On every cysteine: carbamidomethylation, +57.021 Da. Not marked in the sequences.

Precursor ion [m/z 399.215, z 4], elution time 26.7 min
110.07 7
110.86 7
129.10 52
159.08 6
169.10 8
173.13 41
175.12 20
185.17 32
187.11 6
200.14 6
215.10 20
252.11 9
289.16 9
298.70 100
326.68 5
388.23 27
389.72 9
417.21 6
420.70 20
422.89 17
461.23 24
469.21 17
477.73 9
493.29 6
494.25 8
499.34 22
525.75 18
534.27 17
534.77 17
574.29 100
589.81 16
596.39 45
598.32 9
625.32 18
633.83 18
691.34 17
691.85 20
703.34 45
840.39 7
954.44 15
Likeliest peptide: (+43.01)-IEIKINHEGEVNR
Posterior probability: 0.99
Modifications: carbamylation on the N-terminus
Theoretical neutral mass: 1592.8271 Da
Share of listed intensity explained: 48%
Cleavages seen: 9 of 12
Source protein: Histone-binding protein RBBP4 (RBBP4, Q09028)
Position in protein: 117-129
Neutral mass: 1592.831 Da
Residues whose order the peaks leave open: I1-I3, G9-E10
Peak identities:
mz,ion
175.12,y1+
289.16,y2+
388.23,y3+
574.29,y5+
703.34,y6+
840.39,y7+
420.70,y7++
954.44,y8+
477.73,y8++
534.27,y9++
598.32,y10++
469.21,y8-NH3++
525.75,y9-NH3++
589.81,y10-NH3++
129.10,a1+
252.11,int. NH
110.07,Imm-H
534.77,y9++ isotope

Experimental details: Organism(s): Homo sapiens. The method of fragmentation was HCD.